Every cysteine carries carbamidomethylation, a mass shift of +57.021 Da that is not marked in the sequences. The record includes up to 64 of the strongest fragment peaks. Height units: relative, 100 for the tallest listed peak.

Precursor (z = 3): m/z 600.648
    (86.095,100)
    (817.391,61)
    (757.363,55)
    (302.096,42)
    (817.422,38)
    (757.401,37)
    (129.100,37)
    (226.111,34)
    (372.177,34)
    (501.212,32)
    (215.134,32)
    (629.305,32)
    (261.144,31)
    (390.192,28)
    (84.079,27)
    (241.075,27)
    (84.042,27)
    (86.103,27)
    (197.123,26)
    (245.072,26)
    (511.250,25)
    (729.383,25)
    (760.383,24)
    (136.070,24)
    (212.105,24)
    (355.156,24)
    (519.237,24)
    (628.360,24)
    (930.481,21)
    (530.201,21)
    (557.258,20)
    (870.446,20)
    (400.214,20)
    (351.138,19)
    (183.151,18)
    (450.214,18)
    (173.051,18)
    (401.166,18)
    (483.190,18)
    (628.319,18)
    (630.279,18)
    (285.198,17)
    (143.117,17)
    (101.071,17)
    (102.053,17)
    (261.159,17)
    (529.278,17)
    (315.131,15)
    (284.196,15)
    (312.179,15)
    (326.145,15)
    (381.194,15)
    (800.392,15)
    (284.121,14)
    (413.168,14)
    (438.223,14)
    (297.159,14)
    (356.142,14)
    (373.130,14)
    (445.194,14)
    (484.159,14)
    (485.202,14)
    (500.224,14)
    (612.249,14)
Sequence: KVGDEVEIIGLQEENK
Reliability: 0.99
Formula: C77H130N20O29; Theoretical neutral mass: 1798.9313 Da; Intensity explained: 45%; Cleavages seen: 10 of 15; Source protein: Elongation factor Tu (tuf, P33166); Position in protein: 239-254; Peptide ends: one end was not made by the enzyme; Order not fixed by the main ion series: K1-G3, E5-V6, L11-Q12, N15-K16
Fragment matches: 84.042 -> imm(E-H2O) | 84.079 -> imm(K-NH3) | 86.095 -> imm(L/I) | 101.071 -> imm(Q) | 102.053 -> imm(E) | 129.100 -> y1-H2O | 261.159 -> y2 | 284.196 -> int. IIG | 285.198 -> b3 | 302.096 -> int. GDE | 372.177 -> y6-NH3 2+ | 373.130 -> int. EEN | 390.192 -> y3 | 400.214 -> b4 | 511.250 -> b5-H2O | 519.237 -> y4 | 628.319 -> b6 | 630.279 -> y5-NH3 | 757.363 -> b7 | 760.383 -> y6 | 800.392 -> y7-NH3 | 817.391 -> y7 | 870.446 -> b8 | 930.481 -> y8

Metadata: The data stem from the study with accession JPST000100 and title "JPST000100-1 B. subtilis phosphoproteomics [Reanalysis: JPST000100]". Taxon: Bacillus subtilis. Protein digestion was performed with trypsin. Data were collected on TripleTOF 5600.